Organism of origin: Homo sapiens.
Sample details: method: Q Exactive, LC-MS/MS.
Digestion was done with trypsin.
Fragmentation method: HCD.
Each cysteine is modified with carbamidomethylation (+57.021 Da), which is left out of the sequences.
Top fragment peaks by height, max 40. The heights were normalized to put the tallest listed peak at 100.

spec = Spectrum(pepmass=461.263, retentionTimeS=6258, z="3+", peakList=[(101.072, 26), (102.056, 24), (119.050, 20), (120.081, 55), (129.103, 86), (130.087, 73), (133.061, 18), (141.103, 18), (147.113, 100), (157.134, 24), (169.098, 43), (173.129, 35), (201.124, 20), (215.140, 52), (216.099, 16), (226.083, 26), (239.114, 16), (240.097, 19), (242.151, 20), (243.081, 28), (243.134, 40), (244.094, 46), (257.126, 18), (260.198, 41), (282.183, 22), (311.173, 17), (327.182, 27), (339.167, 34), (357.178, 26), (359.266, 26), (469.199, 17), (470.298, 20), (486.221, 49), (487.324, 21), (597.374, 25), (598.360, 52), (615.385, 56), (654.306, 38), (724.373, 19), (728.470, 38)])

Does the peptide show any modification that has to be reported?
No, nothing to report.

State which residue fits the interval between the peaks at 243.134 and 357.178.
Gap 114.044: asparagine (N), residue mass 114.043.

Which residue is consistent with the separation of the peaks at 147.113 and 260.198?
Subtraction gives 113.085, which matches the residue mass of leucine or isoleucine (L/I) (113.084).

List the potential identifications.
LENEPAIQQVLK (prob. 99%)

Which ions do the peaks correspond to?
147.113 -> y1, 260.198 -> y2, 359.266 -> y3, 487.324 -> y4, 615.385 -> y5, 728.470 -> y6, 243.134 -> b2, 357.178 -> b3, 486.221 -> b4, 654.306 -> b6, 129.103 -> y1-H2O, 130.087 -> y1-NH3, 470.298 -> y4-NH3, 598.360 -> y5-NH3, 339.167 -> b3-H2O, 469.199 -> b4-NH3, 215.140 -> a2, 141.103 -> internal PA-CO, 169.098 -> internal PA, 216.099 -> internal EN-CO, 226.083 -> internal EN-H2O, 242.151 -> internal IQ, 244.094 -> internal EN, 257.126 -> internal QQ, 282.183 -> internal PAI, 101.072 -> Q immonium, 102.056 -> E immonium

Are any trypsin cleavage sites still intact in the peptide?
No site was missed.

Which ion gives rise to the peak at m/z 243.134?
The ion observed at m/z 243.134 is b2. It represents the first 2 residues (LE), charge 1+.